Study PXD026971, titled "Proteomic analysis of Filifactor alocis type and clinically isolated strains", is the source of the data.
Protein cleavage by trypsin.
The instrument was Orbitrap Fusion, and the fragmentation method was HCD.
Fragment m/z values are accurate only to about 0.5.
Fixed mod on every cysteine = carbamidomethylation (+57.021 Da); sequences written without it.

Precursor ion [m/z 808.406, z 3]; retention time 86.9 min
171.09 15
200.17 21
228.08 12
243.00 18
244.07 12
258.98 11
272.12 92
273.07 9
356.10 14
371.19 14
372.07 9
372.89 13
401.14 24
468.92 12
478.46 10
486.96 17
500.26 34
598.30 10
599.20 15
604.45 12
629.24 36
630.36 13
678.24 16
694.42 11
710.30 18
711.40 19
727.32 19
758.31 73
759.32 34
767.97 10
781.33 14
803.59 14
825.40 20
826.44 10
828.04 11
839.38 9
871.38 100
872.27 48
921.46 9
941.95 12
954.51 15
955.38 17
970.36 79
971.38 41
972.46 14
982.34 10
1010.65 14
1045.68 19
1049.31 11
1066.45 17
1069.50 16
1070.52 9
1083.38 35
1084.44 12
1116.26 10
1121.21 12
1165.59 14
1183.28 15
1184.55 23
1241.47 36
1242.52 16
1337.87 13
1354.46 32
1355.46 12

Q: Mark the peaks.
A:
y2 +PR 272.12
y3 +E 401.14
y4 +V 500.26
y5 +E 629.24
y6 +E 758.31
y7 +I 871.38
y8 +V 970.36
y9 +V 1069.50
y10 +D 1184.55
y11 +G 1241.47
b2 +NI 228.08
b3 +Q 356.10
b6 +GGQ 598.30
b7 +L 711.40
b8 +N 825.40
b9 +E 954.51
b10 +E 1083.38
b13 +VGD 1354.46
b13(2+) 678.24
b14(2+) +V 727.32
b10-NH3 1066.45
b15-H2O(2+) 767.97
a2 200.17
y5 isotope 630.36
y6 isotope 759.32
b8 isotope 826.44
y7 isotope 872.27
y8 isotope 971.38
y9 isotope 1070.52
b10 isotope 1084.44
y11 isotope 1242.52
b13 isotope 1355.46

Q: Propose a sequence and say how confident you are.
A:
1) NIQGGQLNEEVGDVVIEEVEPR 0.99

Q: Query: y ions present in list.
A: y2, y3, y4, y5, y6, y7, y8, y9, y10 and y11.

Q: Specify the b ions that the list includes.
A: b2, b3, b6, b7, b8, b9, b10, b13 and b14.

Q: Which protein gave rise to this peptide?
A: Copper amine oxidase domain protein (HMPREF0389_01546, D6GTV7), residues 395 to 416.